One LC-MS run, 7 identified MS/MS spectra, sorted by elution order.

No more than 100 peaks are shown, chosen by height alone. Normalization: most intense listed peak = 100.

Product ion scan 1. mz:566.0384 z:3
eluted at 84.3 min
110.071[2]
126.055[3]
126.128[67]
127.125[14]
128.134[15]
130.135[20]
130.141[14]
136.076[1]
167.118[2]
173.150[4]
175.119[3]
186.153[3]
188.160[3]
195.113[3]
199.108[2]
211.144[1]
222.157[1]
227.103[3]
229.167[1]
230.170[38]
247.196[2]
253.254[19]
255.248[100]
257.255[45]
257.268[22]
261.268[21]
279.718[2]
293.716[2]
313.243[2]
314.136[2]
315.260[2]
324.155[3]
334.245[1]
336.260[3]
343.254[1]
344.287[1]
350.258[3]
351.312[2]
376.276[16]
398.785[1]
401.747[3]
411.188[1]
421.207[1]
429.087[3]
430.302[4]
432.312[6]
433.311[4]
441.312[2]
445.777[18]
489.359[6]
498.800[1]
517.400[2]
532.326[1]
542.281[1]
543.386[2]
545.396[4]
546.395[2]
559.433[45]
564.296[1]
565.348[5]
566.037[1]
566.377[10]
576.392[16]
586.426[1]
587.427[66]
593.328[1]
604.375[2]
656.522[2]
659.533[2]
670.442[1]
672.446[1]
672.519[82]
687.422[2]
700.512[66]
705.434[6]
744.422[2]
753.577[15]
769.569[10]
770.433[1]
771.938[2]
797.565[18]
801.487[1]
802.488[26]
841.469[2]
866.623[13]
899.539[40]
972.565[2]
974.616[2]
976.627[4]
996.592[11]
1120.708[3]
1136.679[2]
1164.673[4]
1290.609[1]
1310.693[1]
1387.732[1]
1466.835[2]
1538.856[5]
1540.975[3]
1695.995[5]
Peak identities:
| m/z | ion |
|---|---|
| 126.13 | tag reporter |
| 127.13 | tag reporter |
| 128.13 | tag reporter |
| 130.14 | tag reporter |
| 130.14 | tag reporter |
| 167.12 | int(PP-CO) |
| 195.11 | int(PP) |
| 199.11 | int(PE-CO) |
| 211.14 | int(LP) |
| 227.10 | int(PE) |
| 230.17 | tag ion |
| 314.14 | int(PES) |
| 324.16 | int(PPE) |
| 376.28 | y1 |
| 401.75 | y5++ |
| 411.19 | int(PPES) |
| 421.21 | int(PPPE) |
| 489.36 | y2 |
| 498.80 | y7++ |
| 559.43 | a1 |
| 566.04 | parent+++ |
| 576.39 | y3 |
| 587.43 | b1 |
| 604.38 | b7++ |
| 672.52 | a2 |
| 687.42 | y4-H2O |
| 700.51 | b2 |
| 705.43 | y4 |
| 769.57 | a3 |
| 797.57 | b3 |
| 802.49 | y5 |
| 899.54 | y6 |
| 996.59 | y7 |
| 1120.71 | b6 |
Proposed peptide: (tmt)-K(tmt)LPPPESIK(tmt)
Chance of being right: 99%
Formula: C71[13C]12H141N14[15N]3O19
Intensity explained: 60%
Observed mass: 1695.093 Da
Specificity: one end was not made by the enzyme

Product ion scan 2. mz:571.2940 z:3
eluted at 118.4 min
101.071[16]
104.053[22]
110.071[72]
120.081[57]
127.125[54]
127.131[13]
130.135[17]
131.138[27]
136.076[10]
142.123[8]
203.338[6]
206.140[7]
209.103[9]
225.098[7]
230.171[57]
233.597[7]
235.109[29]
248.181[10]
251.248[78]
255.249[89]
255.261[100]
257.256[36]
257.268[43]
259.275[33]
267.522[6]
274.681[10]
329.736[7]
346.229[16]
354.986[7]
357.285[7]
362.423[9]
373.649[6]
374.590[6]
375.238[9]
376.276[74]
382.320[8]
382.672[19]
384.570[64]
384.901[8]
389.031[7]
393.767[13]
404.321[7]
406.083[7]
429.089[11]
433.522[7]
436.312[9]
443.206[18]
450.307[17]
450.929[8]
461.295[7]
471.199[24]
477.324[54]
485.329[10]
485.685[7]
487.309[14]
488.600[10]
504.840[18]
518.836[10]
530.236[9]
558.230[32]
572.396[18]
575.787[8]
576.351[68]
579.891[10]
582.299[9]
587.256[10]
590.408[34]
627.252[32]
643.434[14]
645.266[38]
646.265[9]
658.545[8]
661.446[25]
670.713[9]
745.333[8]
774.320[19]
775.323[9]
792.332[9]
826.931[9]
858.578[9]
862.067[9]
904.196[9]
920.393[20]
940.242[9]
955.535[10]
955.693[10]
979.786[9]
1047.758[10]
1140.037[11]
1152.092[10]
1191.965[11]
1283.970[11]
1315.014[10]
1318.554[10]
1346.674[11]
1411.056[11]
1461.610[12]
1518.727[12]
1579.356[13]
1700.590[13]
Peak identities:
| m/z | ion |
|---|---|
| 101.07 | imm. Q |
| 104.05 | imm. M |
| 110.07 | imm. H |
| 120.08 | imm. F |
| 127.13 | tag reporter |
| 127.13 | tag reporter |
| 130.14 | tag reporter |
| 131.14 | tag reporter |
| 230.17 | tag ion |
| 235.11 | a2 |
| 376.28 | y1 |
| 443.21 | a4 |
| 471.20 | b4 |
| 477.32 | y2 |
| 530.24 | a5 |
| 558.23 | b5 |
| 572.40 | y3-H2O |
| 590.41 | y3 |
| 627.25 | b6-H2O |
| 643.43 | y4-H2O |
| 645.27 | b6 |
| 646.27 | b6 isotope |
| 661.45 | y4 |
| 774.32 | b7-H2O |
| 775.32 | b7-H2O isotope |
| 792.33 | b7 |
| 920.39 | b8 |
Proposed peptide: DFAHSSFQMALTK(tmt)
Chance of being right: 99%
Formula: C74[13C]4H119N18[15N]O22S
Intensity explained: 41%
Observed mass: 1710.860 Da

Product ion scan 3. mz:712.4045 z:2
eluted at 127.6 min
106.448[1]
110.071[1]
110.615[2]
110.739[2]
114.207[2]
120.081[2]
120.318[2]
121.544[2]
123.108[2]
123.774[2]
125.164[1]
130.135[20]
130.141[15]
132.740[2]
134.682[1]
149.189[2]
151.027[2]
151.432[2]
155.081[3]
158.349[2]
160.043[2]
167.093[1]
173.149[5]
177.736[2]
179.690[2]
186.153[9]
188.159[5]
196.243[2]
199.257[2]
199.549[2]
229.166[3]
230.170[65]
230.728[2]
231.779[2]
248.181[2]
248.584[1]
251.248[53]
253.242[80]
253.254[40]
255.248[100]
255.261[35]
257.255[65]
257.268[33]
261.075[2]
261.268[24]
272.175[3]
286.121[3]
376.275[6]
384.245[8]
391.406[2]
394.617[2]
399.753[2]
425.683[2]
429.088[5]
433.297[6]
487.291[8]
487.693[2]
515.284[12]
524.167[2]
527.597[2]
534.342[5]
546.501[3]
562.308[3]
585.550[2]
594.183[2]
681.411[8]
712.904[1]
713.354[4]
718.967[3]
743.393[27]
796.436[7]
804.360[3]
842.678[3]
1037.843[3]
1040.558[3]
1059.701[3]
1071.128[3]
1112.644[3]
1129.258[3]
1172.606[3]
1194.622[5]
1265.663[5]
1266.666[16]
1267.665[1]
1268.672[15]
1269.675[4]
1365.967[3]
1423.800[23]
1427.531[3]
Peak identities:
| m/z | ion |
|---|---|
| 120.08 | imm. F |
| 130.14 | tag reporter |
| 130.14 | tag reporter |
| 230.17 | tag ion |
| 376.28 | y1 |
| 384.25 | b2 |
| 433.30 | y2 |
| 487.29 | a3 |
| 515.28 | b3 |
| 534.34 | y3 |
| 681.41 | y4 |
| 743.39 | b5 |
| 796.44 | y5 |
| 1040.56 | y7 |
| 1423.80 | parent |
Proposed peptide: (tmt)-PGMLDFTGK(tmt)
Chance of being right: 90%
Formula: C59[13C]8H108N12[15N]2O17S
Intensity explained: 26%
Observed mass: 1422.794 Da

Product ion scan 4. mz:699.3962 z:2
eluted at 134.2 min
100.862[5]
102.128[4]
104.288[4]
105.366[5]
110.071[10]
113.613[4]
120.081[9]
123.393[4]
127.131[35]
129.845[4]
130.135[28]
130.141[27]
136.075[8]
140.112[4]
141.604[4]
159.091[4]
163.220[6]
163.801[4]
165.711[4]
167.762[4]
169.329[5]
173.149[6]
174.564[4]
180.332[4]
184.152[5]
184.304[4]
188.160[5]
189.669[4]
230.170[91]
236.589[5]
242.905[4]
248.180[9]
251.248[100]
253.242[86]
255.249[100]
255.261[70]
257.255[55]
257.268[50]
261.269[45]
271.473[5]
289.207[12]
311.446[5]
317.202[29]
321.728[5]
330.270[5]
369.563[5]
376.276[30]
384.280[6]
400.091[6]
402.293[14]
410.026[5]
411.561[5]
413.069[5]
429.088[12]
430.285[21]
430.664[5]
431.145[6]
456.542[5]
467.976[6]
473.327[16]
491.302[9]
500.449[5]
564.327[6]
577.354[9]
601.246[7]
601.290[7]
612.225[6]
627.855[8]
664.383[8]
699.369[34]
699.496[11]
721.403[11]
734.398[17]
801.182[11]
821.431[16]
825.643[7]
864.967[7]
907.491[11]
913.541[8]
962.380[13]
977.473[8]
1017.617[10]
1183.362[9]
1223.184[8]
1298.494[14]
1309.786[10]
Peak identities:
| m/z | ion |
|---|---|
| 120.08 | imm. F |
| 127.13 | tag reporter |
| 130.14 | tag reporter |
| 130.14 | tag reporter |
| 159.09 | imm. W |
| 230.17 | tag ion |
| 289.21 | a1 |
| 317.20 | b1 |
| 376.28 | y1 |
| 402.29 | a2 |
| 430.29 | b2 |
| 491.30 | y2 |
| 577.35 | b3 |
| 664.38 | b4 |
| 721.40 | b5 |
| 734.40 | y4 |
| 821.43 | y5 |
| 907.49 | b6 |
Proposed peptide: (tmt)-SLFSGWDK(tmt)
Chance of being right: 99%
Formula: C60[13C]8H102N12[15N]2O17
Intensity explained: 29%
Observed mass: 1396.778 Da
Specificity: one end was not made by the enzyme

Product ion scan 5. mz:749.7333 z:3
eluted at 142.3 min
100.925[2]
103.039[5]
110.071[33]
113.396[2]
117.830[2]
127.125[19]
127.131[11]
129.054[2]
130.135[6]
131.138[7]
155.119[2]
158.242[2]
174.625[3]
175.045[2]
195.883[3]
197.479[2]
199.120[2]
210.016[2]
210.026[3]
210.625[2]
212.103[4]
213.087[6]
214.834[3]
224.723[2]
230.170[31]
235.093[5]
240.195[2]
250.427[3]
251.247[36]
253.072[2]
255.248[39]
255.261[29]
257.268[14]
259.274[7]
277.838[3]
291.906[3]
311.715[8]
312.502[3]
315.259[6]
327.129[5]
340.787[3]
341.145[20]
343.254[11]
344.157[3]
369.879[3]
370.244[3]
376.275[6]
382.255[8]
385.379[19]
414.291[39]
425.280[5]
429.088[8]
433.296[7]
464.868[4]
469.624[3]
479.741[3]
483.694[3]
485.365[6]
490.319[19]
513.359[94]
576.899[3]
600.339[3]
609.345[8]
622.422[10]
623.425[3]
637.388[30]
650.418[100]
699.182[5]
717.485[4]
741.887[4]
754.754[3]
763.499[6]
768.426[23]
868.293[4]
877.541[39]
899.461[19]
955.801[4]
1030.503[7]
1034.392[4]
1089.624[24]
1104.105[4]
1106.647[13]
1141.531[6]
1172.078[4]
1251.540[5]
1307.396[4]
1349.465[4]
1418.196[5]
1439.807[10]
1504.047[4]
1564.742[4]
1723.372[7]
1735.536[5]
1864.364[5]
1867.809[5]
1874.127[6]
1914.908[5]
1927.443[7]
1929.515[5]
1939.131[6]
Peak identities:
| m/z | ion |
|---|---|
| 110.07 | imm. H |
| 127.13 | tag reporter |
| 127.13 | tag reporter |
| 130.14 | tag reporter |
| 131.14 | tag reporter |
| 212.10 | int(NP) |
| 213.09 | int(PD) |
| 230.17 | tag ion |
| 315.26 | a1 |
| 327.13 | int(NPD) |
| 341.15 | int(PDQ) |
| 343.25 | b1 |
| 376.28 | y1 |
| 382.26 | b5++ |
| 414.29 | b2 |
| 433.30 | y2 |
| 485.37 | a3 |
| 490.32 | y3 |
| 513.36 | b3 |
| 600.34 | b9-H2O++ |
| 609.35 | b9++ |
| 622.42 | a4 |
| 623.43 | a4 isotope |
| 637.39 | y4 |
| 650.42 | b4 |
| 763.50 | b5 |
| 768.43 | y5 |
| 877.54 | b6 |
| 899.46 | y6 |
| 1030.50 | y7 |
| 1089.62 | b8 |
| 1141.53 | y8-NH3 |
Proposed peptide: (tmt)-IAVHINPDQMMMFGGK(tmt)
Chance of being right: 99%
Formula: C94[13C]8H165N23[15N]2O25S3
Intensity explained: 61%
Observed mass: 2246.178 Da
Specificity: one end was not made by the enzyme

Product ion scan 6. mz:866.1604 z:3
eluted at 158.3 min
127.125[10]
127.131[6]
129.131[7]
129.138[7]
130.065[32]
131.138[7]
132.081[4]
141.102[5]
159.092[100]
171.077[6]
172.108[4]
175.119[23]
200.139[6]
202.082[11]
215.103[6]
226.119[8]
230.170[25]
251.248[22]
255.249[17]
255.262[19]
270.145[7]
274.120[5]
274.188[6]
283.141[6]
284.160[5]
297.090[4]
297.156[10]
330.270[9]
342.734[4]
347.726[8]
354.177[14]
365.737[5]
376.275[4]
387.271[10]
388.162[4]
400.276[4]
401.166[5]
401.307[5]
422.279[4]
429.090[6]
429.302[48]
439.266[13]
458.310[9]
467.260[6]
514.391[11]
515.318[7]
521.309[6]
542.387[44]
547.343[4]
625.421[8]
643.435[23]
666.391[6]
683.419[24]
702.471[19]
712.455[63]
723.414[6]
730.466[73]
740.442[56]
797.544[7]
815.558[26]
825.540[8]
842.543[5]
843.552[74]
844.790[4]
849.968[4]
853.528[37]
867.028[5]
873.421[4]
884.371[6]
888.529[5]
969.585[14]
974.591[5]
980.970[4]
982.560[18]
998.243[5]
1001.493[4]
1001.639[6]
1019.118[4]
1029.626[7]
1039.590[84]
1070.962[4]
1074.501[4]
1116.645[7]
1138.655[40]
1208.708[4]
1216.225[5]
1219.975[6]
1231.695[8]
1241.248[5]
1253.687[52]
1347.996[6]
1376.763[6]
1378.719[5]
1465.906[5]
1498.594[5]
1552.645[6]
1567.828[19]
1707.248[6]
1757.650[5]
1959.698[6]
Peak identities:
| m/z | ion |
|---|---|
| 127.13 | tag reporter |
| 127.13 | tag reporter |
| 129.13 | tag reporter |
| 129.14 | tag reporter |
| 131.14 | tag reporter |
| 159.09 | imm. W |
| 175.12 | y1 |
| 202.08 | int(SN) |
| 215.10 | int(DV) |
| 226.12 | int(PQ) |
| 230.17 | tag ion |
| 274.12 | int(WS) |
| 274.19 | y2 |
| 283.14 | int(GPQ) |
| 297.16 | int(PQA) |
| 330.27 | a1 |
| 354.18 | int(GPQA) |
| 365.74 | b5++ |
| 387.27 | y3 |
| 388.16 | int(WSN) |
| 401.17 | int(DVGE) |
| 401.31 | a2 |
| 422.28 | b6++ |
| 429.30 | b2 |
| 458.31 | y4 |
| 514.39 | a3 |
| 515.32 | b7++ |
| 542.39 | b3 |
| 625.42 | b4-H2O |
| 643.44 | b4 |
| 666.39 | y6-NH3 |
| 683.42 | y6 |
| 702.47 | a5 |
| 712.46 | b5-H2O |
| 723.41 | y7-NH3 |
| 730.47 | b5 |
| 740.44 | y7 |
| 815.56 | a6 |
| 825.54 | b6-H2O |
| 843.55 | b6 |
| 853.53 | y8 |
| 982.56 | y9 |
| 1001.64 | a7 |
| 1029.63 | b7 |
| 1039.59 | y10 |
| 1138.66 | y11 |
| 1253.69 | y12 |
Proposed peptide: K(tmt)AITSLWSNIDVGEIGPQALVR
Chance of being right: 99%
Formula: C114[13C]4H195N30[15N]O34
Intensity explained: 74%
Observed mass: 2595.459 Da

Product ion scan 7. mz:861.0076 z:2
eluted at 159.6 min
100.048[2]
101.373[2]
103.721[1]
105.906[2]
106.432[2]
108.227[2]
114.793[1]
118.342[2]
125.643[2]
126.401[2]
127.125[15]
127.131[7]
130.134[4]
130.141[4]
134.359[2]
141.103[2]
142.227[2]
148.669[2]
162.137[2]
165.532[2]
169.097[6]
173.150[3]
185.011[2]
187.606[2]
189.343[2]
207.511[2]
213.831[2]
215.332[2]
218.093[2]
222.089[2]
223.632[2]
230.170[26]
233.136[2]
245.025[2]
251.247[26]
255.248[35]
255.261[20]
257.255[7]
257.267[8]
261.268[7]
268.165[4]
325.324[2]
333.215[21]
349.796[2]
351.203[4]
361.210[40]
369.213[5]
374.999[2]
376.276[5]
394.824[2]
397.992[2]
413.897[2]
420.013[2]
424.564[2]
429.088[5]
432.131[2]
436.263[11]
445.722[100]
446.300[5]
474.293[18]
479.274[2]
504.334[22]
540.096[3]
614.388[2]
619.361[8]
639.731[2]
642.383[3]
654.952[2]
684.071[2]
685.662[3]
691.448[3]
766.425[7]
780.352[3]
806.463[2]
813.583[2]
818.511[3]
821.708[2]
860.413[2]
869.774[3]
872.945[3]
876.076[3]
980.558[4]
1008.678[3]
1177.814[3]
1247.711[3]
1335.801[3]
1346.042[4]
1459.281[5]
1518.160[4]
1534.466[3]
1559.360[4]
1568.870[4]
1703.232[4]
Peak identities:
| m/z | ion |
|---|---|
| 127.13 | tag reporter |
| 127.13 | tag reporter |
| 130.13 | tag reporter |
| 130.14 | tag reporter |
| 230.17 | tag ion |
| 268.17 | int(PAV) |
| 333.22 | a1 |
| 361.21 | b1 |
| 369.21 | int(PAVT) |
| 376.28 | y1 |
| 446.30 | a2 |
| 474.29 | b2 |
| 504.33 | y3 |
| 614.39 | a4 |
| 619.36 | y4 |
| 642.38 | b4 |
| 766.43 | y5 |
| 980.56 | y7 |
| 1247.71 | y10 |
Proposed peptide: (tmt)-MIPAVTLFN(deam)GAK(tmt)
Chance of being right: 99%
Formula: C74[13C]8H135N15[15N]2O20S
Intensity explained: 35%
Observed mass: 1720.001 Da

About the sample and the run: The sample is from Cyprinodon variegatus. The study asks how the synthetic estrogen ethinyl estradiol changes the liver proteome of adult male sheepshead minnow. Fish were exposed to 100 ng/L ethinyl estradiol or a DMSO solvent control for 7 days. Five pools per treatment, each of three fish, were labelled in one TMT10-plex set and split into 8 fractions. Recorded for this sample: run type: fraction series; material: liver; sex: male; TMT mix: 5 ethinyl estradiol 100 ng/L pools and 5 solvent control (DMSO) pools; time: 7 days exposure. The digestion used trypsin. The instrument was LTQ Orbitrap Elite.